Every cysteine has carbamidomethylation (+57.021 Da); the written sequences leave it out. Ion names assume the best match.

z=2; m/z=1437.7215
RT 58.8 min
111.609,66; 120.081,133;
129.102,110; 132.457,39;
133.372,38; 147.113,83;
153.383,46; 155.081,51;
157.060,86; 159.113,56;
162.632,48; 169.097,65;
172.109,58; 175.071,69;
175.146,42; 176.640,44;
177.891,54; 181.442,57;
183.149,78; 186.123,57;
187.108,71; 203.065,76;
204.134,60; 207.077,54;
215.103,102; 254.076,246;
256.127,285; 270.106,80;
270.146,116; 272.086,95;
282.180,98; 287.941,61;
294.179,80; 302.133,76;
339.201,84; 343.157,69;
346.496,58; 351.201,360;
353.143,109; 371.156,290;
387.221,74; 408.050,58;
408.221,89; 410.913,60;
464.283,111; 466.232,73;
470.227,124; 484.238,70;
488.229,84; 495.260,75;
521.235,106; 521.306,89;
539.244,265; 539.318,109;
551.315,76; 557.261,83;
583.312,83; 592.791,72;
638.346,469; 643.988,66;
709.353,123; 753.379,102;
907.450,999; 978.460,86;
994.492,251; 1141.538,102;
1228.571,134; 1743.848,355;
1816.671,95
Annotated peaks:
147.113 → y1+
204.134 → y2+
351.201 → y3+
464.283 → y4+
551.315 → y5+
638.346 → y6+
753.379 → y7+
907.450 → y9+
994.492 → y10+
1141.538 → y11+
1228.571 → y12+
1743.848 → y17+
215.103 → b2+
302.133 → b3+
488.229 → b5+
129.102 → y1-H2O+
186.123 → y2-H2O+
371.156 → b4-H2O+
470.227 → b5-H2O+
583.312 → b6-H2O+
187.108 → a2+
155.081 → internal PG
157.060 → internal SS-H2O
175.071 → internal SS
203.065 → internal DS
270.106 → internal PGN(deam)
387.221 → internal SSVL
120.081 → imm(F)
Peptide: VDSSVLGSLSSVPLTGFSFSPGN(deam)SSLFGK
Certainty: very strong
Modified residues: deamidation on N23
Source protein: Nuclear pore complex protein Nup50 (NUP50, Q9UKX7)
Neutral mass: 2873.428 Da

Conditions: The sample was sourced from Homo sapiens. The enzyme used for digestion was trypsin. Method used for fragmentation: HCD.